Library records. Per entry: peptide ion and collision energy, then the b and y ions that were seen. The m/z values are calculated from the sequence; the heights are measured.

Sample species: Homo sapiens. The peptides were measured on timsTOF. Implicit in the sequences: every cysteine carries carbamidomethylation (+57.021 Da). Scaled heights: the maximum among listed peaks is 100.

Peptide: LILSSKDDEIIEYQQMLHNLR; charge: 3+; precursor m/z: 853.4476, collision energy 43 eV
288.203 43 (y2), 340.259 55 (b3), 402.246 91 (y3), 427.292 32 (b4), 501.261 64 (b9++), 539.305 67 (y4), 652.389 44 (y5), 722.872 86 (y11++)
760.398 59 (b13++), 779.414 63 (y12++), 783.429 46 (y6), 843.935 100 (y13++), 888.457 57 (b15++), 911.488 58 (y7), 958.962 49 (y15++), 1001.515 92 (b9)
1023.010 55 (y16++), 1039.547 31 (y8), 1110.042 53 (y18++), 1114.599 28 (b10), 1166.584 63 (y19++), 1202.610 62 (y9), 1356.726 52 (b12), 1519.789 22 (b13)

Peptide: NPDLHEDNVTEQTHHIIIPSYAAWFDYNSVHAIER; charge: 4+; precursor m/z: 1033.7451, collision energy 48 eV
417.246 82 (y3), 488.283 58 (y4), 544.778 100 (y9++), 577.273 54 (b5), 602.291 45 (y10++), 625.342 62 (y5), 696.805 60 (b12++), 706.315 21 (b6)
804.384 31 (y13++), 811.442 50 (y7), 821.342 26 (b7), 884.388 56 (b15++), 925.485 28 (y8), 935.385 39 (b8), 940.930 34 (b16++), 964.950 73 (y16++)
997.472 47 (b17++), 1034.454 62 (b9), 1088.548 21 (y9), 1102.540 18 (b19++), 1126.560 7 (y19++), 1203.575 37 (y10), 1227.588 43 (b21++), 1263.106 37 (b22++)
1298.625 56 (b23++), 1350.644 30 (y11)

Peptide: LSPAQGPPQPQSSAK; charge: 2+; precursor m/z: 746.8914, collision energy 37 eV
554.293 49 (b6), 617.325 50 (y6), 745.384 95 (y7), 748.399 100 (b8), 842.437 45 (y8), 939.489 36 (y9), 996.511 42 (y10), 1346.670 20 (b14)